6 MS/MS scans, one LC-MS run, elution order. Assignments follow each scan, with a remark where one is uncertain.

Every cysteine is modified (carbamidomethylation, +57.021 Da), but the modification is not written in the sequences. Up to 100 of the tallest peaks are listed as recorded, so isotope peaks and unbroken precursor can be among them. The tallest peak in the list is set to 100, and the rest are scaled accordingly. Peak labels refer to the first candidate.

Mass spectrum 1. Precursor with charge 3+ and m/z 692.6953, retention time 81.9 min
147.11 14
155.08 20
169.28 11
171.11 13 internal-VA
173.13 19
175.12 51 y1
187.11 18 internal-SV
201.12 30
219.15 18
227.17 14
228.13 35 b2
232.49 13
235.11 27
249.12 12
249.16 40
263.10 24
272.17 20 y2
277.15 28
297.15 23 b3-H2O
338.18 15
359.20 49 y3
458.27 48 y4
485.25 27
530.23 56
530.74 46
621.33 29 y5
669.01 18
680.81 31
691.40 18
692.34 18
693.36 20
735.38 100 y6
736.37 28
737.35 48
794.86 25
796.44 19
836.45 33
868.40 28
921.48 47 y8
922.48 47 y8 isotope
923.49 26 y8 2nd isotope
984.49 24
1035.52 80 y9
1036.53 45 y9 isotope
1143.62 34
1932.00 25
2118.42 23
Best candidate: LNSVGGVATEINSVNYVSPR, highly likely, 90%
Calculated monoisotopic mass: 2075.0647 Da
Measured neutral mass: 2075.064 Da

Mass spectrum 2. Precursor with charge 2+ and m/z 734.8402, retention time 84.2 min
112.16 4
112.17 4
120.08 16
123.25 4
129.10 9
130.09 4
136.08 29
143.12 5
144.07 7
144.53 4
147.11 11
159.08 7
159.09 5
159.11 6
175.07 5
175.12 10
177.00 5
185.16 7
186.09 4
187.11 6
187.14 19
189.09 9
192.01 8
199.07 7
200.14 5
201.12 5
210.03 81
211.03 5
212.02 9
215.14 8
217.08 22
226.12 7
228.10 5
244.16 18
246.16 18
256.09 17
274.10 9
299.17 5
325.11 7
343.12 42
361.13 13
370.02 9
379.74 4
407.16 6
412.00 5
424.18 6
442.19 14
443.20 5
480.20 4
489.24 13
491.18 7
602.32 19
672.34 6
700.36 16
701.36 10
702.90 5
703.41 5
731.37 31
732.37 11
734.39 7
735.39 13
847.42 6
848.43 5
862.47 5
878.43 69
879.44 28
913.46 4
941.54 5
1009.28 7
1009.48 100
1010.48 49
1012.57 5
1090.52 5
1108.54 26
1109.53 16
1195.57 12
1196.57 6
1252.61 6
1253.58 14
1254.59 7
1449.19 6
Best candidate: no reliable match
Measured neutral mass: 1467.666 Da

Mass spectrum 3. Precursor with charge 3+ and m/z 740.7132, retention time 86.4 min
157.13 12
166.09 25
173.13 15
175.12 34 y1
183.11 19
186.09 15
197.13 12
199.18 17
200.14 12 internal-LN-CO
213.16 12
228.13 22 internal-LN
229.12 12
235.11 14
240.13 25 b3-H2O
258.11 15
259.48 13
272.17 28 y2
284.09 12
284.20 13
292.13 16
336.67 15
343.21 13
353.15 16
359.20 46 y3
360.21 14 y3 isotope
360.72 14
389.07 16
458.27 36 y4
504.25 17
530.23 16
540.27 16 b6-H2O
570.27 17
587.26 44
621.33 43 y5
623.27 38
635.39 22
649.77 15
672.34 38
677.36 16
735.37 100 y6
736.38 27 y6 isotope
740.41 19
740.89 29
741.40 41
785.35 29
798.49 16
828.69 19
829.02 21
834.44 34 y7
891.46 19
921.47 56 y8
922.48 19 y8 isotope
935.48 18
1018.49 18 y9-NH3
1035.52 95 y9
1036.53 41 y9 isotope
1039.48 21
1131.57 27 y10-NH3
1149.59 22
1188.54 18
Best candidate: GSLNSVGGVATEINSVNYVSPR, highly likely, 90%
Calculated monoisotopic mass: 2219.1182 Da
Measured neutral mass: 2219.118 Da

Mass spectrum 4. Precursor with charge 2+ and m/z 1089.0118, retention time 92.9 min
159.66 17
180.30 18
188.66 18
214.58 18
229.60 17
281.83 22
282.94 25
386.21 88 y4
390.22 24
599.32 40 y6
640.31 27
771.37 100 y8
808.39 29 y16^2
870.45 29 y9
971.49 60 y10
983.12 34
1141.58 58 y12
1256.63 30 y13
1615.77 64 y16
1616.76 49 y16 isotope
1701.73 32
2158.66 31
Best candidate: TGISDSPFDDGLTVGDVNPGGR selected as M+1, highly likely, 90%
Calculated monoisotopic mass: 2175.0080 Da
Measured neutral mass: 2176.009 Da (M+1 peak)

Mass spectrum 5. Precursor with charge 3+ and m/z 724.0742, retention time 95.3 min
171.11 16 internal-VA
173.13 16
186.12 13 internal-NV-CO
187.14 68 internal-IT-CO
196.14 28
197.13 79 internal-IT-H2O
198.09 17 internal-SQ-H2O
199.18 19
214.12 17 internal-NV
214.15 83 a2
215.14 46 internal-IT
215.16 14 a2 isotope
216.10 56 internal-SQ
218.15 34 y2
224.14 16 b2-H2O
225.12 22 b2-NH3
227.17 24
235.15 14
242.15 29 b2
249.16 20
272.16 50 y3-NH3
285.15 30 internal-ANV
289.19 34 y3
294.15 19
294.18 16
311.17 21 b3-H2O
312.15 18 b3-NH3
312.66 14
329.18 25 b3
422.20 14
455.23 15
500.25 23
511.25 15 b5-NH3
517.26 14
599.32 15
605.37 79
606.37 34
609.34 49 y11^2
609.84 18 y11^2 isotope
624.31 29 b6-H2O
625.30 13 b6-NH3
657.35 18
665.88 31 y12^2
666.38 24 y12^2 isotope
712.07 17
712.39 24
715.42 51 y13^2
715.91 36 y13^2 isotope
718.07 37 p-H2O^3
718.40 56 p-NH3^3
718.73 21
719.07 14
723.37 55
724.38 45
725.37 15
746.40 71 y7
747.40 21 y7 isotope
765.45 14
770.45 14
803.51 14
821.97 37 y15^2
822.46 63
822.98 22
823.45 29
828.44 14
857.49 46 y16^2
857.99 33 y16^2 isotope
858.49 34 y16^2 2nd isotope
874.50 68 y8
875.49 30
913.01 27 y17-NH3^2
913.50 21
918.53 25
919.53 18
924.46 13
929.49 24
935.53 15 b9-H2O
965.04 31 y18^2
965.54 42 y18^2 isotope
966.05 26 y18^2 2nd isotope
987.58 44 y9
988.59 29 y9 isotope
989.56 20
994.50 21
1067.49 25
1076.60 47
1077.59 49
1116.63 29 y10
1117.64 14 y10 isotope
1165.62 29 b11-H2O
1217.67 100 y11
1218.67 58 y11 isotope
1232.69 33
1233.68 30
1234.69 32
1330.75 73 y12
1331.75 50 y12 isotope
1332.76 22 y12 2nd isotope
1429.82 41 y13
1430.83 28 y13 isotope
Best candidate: QLSQANVVITEIKNE(+14.02)TVAAK, highly likely, 85%
Calculated monoisotopic mass: 2169.2005 Da
Measured neutral mass: 2169.201 Da

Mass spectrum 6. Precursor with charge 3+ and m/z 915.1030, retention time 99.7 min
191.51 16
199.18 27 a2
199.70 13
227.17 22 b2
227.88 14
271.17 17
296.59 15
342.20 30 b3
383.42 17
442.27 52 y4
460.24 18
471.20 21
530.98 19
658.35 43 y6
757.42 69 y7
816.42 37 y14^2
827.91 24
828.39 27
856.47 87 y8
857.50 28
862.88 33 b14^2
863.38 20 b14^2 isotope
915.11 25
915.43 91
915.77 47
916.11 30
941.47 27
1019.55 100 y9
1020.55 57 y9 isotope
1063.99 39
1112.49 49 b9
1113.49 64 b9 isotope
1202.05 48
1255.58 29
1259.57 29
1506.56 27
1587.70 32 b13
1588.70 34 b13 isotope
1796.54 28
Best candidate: LLDYLNQDDPNTYHYVVSEPLGR and a sodium ion in place of a proton (+21.982 Da), position not fixed by the fragments, about even, 40%
Measured neutral mass: 2742.287 Da

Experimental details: Seawater sequentially filtered (10, 3, 0.2 µm); 0.2 µm filter proteins extracted, TCA precipitated, SDS-PAGE separated into 20 gel slices, in-gel trypsin digestion; label-free LC-MS/MS on Q Exactive. Sample details: organism: bacterioplankton community (unclassified bacteria); material: seawater, 0.2-3 µm filter fraction (free-living bacteria); setting: coastal North Sea, 1 m depth, spring phytoplankton bloom; time: sampling day 7; time of day: 9 pm (late); fraction: gel slice 19. Cleavage enzyme: trypsin. MS/MS on Q Exactive, fragmentation by HCD.